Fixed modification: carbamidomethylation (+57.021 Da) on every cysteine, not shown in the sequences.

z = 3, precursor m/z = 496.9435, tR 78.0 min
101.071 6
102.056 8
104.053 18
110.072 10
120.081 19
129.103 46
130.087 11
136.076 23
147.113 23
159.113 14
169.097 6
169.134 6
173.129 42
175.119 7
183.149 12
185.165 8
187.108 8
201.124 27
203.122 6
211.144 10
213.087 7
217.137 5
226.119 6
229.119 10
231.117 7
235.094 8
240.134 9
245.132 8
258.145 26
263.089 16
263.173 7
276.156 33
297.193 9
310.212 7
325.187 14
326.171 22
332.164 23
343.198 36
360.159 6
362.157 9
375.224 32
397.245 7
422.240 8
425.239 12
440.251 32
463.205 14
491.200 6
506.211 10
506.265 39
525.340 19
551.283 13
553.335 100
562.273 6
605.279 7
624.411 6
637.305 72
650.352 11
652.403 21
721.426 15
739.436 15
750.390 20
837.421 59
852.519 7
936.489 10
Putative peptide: KVDPLVSLMMVEK (very high, 99%)
Chemical formula: C66H117N15O19S2
Theoretical neutral mass: 1487.8092 Da
Bonds covered: 10 of 12
Protein: 26S proteasome regulatory subunit 8 (PSMC5, P62195)
Species: Homo sapiens
Observed mass: 1487.809 Da
Peak annotations: y_1 +K (147.11), y_2 +E (276.16), y_3 +V (375.22), y_4 +M (506.27), y_5 +M (637.31), y_6 +L (750.39), y_7 +S (837.42), y_8 +V (936.49), b_3 +KVD (343.20), b_4 +P (440.25), b_5 +L (553.34), b_6 +V (652.40), b_7 +S (739.44), b_8 +L (852.52), y_1-H2O (129.10), y_1-NH3 (130.09), y_2-H2O (258.15), b_2-NH3 (211.14), b_3-H2O (325.19), b_3-NH3 (326.17), b_4-H2O (422.24), b_7-H2O (721.43), a_5 (525.34), a_6 (624.41), int. VS-CO (159.11), int. VS-H2O (169.10), int. SL-CO (173.13), int. VS (187.11), int. SL (201.12), int. MV-CO (203.12), int. DP (213.09), int. LM-CO (217.14), int. VE (229.12), int. MV (231.12), int. MM-CO (235.09), int. LM (245.13), int. MM (263.09), int. PLV (310.21), int. SLM (332.16), int. MVE (360.16), int. MMV (362.16), int. PLVS (397.25), int. VDPL (425.24), int. SLMM (463.21), int. MMVE (491.20), imm E (102.06), imm M (104.05)

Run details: Material from Homo sapiens was analysed. Sample details: material: bladder tissue; method: LC-MS/MS, Q Exactive HF. Fragmentation: HCD.